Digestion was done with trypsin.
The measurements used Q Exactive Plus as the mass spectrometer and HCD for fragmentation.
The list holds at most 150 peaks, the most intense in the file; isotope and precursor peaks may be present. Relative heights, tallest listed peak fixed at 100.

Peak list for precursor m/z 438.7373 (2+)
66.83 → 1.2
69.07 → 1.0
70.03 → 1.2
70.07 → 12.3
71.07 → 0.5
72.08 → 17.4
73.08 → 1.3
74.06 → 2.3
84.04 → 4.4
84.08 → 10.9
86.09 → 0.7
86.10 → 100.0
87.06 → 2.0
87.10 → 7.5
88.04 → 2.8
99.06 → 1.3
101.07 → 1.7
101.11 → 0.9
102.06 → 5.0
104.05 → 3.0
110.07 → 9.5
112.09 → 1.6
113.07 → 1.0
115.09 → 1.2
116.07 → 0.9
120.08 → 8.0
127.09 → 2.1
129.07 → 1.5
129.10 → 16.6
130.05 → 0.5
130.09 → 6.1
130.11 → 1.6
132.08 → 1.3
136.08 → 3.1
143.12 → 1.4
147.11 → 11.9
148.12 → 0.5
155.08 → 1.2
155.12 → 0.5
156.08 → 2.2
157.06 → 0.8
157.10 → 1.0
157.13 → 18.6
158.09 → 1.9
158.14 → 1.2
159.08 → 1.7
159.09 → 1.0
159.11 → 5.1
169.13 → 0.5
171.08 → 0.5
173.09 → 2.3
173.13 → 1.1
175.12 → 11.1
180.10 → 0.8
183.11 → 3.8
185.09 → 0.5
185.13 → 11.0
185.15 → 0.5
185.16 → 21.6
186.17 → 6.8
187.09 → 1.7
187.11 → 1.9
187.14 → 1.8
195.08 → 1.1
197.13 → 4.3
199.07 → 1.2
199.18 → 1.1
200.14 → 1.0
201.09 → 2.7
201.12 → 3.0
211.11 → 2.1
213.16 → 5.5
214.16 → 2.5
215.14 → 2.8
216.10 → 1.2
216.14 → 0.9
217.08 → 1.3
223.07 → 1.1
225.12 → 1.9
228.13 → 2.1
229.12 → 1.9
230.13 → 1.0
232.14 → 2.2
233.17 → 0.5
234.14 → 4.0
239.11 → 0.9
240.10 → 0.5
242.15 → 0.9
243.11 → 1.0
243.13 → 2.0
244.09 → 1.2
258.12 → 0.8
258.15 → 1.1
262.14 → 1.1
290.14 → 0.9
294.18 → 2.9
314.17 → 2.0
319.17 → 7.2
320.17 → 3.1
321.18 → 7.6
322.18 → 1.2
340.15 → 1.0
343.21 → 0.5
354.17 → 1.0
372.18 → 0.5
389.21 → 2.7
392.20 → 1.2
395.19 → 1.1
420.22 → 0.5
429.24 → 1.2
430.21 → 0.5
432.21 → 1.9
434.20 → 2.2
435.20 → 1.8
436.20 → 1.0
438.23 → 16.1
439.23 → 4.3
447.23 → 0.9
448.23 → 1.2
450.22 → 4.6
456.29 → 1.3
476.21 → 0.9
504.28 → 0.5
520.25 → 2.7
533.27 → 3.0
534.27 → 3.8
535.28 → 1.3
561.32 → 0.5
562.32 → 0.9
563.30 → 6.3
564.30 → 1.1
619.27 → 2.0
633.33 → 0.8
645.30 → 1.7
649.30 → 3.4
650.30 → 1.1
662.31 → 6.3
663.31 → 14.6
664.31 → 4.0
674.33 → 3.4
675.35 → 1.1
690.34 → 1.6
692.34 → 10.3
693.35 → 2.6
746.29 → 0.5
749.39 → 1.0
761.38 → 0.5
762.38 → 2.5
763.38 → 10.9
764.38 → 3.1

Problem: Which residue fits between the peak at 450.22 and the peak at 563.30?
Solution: A residue mass of 113.08, that of leucine or isoleucine (L/I), matches the observed gap of 113.08.

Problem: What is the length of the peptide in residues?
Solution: Residue count: 8.

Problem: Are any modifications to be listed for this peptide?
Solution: The answer is no.

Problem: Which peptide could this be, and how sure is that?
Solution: LAELESSK (prob. 99%)

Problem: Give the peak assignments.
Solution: 84.04 = imm(E-H2O), 84.08 = imm(K-NH3), 86.10 = imm(L/I), 87.10 = imm(L/I) iso1, 101.11 = imm(K), 102.06 = imm(E), 129.10 = y1-H2O+, 130.09 = y1-NH3+, 130.11 = y1-H2O+ iso1, 147.11 = y1+, 148.12 = y1+ iso1, 157.13 = a2+, 158.14 = a2+ iso1, 173.09 = internal-AE-CO, 185.13 = b2+, 199.07 = internal-ES-H2O, 201.09 = internal-AE, 215.14 = internal-EL-CO, 216.14 = y2-H2O+, 217.08 = internal-ES, 225.12 = internal-EL-H2O, 234.14 = y2+, 243.13 = internal-EL, 314.17 = b3+, 321.18 = y3+, 322.18 = y3+ iso1, 354.17 = internal-ELE-H2O, 372.18 = internal-ELE, 432.21 = y4-H2O+, 450.22 = y4+, 563.30 = y5+, 564.30 = y5+ iso1, 674.33 = y6-H2O+, 692.34 = y6+, 693.35 = y6+ iso1, 763.38 = y7+, 764.38 = y7+ iso1

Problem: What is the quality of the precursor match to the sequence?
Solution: The m/z calculates to 438.7373, so the error is 0.0 ppm.

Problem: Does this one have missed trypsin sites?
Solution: The peptide contains none.